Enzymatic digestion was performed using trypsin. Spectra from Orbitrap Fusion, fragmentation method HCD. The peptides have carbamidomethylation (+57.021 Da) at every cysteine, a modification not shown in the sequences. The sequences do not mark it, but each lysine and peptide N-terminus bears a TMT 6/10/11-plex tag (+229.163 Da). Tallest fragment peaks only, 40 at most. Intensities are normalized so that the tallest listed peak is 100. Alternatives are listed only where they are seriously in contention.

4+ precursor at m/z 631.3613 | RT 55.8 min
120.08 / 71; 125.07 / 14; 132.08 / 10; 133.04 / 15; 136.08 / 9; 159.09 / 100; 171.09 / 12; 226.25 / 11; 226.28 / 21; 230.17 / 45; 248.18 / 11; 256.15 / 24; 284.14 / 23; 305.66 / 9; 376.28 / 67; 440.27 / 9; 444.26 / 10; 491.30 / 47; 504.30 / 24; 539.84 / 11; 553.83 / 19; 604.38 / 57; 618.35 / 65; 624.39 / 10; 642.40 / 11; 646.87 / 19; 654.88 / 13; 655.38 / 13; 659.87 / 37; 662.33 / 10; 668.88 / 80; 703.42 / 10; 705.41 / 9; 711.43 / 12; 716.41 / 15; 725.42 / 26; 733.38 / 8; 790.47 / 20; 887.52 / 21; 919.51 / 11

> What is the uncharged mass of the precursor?
2521.416 Da, from (m/z − 1.00728) × 4.

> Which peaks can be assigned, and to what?
159.09  W immonium
668.88  b(7) 2+
376.28  y(1)
618.35  b(6) 2+
604.38  y(3)
491.30  y(2)
230.17  cleaved tag
659.87  b(7)-H2O 2+
725.42  b(8) 2+
256.15  internal WP-CO
504.30  b(4) 2+
284.14  internal WP
887.52  y(5)
790.47  y(4)
553.83  b(5) 2+
716.41  b(8)-H2O 2+
444.26  y(5) 2+
136.08  Y immonium
440.27  b(3) 2+

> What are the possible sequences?
YKEQVETLWPWIDK
Match probability: 99%
Could also be: nothing close

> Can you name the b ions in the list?
b3, b4, b5, b6, b7 and b8.